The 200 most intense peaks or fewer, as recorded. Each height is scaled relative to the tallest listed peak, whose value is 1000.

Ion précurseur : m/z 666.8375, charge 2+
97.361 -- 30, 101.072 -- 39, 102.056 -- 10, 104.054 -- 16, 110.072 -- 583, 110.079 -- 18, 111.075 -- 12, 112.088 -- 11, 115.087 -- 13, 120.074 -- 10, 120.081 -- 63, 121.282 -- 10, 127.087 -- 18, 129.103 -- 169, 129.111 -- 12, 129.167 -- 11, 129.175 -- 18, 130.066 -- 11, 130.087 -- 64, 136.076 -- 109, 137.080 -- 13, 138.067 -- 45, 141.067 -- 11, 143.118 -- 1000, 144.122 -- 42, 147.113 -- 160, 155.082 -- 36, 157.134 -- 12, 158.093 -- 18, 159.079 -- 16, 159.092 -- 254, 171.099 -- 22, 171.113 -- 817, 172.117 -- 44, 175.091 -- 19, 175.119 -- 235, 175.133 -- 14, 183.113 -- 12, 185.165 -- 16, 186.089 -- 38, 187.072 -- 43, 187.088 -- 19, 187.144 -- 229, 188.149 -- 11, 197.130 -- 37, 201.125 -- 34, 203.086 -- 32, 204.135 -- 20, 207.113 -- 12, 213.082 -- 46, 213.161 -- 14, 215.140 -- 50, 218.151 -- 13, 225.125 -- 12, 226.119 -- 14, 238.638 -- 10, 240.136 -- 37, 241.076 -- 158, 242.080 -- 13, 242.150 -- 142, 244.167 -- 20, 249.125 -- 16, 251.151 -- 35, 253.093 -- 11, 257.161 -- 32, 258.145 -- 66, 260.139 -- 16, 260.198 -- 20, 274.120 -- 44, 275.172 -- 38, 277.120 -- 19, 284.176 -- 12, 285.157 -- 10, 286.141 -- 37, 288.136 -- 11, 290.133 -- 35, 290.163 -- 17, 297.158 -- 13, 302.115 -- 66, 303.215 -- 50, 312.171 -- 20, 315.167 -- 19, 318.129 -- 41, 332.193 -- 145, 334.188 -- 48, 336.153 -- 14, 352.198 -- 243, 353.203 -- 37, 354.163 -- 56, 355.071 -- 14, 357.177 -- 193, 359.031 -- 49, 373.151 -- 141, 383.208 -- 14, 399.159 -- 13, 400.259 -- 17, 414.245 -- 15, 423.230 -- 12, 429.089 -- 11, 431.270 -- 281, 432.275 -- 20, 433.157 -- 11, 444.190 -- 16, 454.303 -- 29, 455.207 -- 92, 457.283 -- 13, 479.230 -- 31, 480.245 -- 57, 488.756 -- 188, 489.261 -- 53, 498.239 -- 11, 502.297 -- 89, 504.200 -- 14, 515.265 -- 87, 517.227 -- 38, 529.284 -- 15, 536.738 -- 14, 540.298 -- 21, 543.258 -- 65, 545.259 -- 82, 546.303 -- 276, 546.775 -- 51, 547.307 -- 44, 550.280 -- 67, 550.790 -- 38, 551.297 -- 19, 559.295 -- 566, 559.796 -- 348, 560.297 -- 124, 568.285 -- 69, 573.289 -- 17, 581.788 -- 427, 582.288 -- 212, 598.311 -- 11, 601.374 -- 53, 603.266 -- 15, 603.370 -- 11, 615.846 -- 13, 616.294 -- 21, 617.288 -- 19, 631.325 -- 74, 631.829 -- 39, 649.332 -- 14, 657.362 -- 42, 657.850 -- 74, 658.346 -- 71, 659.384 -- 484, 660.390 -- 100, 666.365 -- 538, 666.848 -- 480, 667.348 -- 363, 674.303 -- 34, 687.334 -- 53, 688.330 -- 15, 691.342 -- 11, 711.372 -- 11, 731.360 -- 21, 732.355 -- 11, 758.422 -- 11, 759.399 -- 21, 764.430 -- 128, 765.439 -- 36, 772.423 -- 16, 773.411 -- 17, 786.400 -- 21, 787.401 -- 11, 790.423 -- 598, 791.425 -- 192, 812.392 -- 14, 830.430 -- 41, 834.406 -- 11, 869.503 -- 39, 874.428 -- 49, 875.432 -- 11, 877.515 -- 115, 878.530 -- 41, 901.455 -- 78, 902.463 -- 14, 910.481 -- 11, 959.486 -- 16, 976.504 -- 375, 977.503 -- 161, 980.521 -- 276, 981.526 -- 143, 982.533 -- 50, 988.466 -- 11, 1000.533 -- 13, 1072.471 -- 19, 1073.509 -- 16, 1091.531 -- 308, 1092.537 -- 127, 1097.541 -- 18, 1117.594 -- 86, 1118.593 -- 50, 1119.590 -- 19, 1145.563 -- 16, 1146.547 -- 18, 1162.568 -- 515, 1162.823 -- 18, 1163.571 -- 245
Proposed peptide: AVADWMLDQKR
Match probability: 0.99
Next best: -
Modifications: none
Formula: C58H93N17O17S
Mass error: -3.9 ppm
Share of listed intensity explained: 50%
Cleavages seen: 10 of 10
Protein's organism: Paracoccus denitrificans
Precursor neutral mass: 1331.660 Da
Ions assigned:
ion	m/z
imm Q	101.072
imm M	104.054
imm R-NH3	112.088
a2	143.118
a2 M+1	144.122
y1-NH3	158.093
imm W	159.092
b2	171.113
b2 M+1	172.117
y1	175.119
int(AD)	187.072
b3	242.150
int(QK)	257.161
int(DW-CO)	274.120
int(VAD)	286.141
int(WM-CO)	290.133
int(DW)	302.115
y2	303.215
int(WM)	318.129
b4	357.177
int(ADW)	373.151
y3-NH3	414.245
y3	431.270
y3 M+1	432.275
int(DWM)	433.157
y7-NH3++	480.245
y7++	488.756
y7++ M+1	489.261
a5	515.265
b5	543.258
y4	546.303
y4 M+1	547.307
y9++	581.788
y9++ M+1	582.288
y10++	631.325
y10++ M+1	631.829
y5	659.384
y5 M+1	660.390
b6	674.303
y6	790.423
y6 M+1	791.425
y7-NH3	959.486
y7	976.504
y7 M+1	977.503
y8	1091.531
y8 M+1	1092.537
y9	1162.568
y9 M+1	1163.571

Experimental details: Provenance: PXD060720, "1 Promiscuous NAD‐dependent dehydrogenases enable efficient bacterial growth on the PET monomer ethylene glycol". In terms of species, the sample is from Paracoccus denitrificans SD1. The sample: material: cells. Digestion: trypsin. Fragmentation was carried out by HCD, with Orbitrap Exploris 480 as the instrument.